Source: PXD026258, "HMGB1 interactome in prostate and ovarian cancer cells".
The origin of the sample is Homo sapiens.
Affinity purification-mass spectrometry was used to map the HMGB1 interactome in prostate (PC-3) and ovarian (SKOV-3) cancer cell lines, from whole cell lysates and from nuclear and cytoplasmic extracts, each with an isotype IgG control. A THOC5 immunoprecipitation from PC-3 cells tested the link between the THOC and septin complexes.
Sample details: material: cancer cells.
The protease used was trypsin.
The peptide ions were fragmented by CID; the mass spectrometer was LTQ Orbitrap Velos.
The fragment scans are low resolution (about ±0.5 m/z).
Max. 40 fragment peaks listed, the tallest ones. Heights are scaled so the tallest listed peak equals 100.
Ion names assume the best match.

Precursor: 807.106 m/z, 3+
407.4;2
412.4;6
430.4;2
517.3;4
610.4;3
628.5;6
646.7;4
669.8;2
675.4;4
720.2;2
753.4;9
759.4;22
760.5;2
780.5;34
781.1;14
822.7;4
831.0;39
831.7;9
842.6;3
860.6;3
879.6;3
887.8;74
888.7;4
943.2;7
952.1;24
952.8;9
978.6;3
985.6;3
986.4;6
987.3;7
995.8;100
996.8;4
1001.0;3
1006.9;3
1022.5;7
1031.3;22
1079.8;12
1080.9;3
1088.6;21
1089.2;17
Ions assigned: y4 at 517.3, y6 +IE at 759.4, b18(2+) at 831.0, b19(2+) +I at 887.8, b20(2+) +E at 952.1, y5-H2O at 628.5, y6 13C at 760.5
ID: APPGPAGLSGGESLLVKQ(+0.98)IEEQIK
P(correct): 0.35
Other possibilities: none of these (prob. 0.65)
Observed mass: 2418.296 Da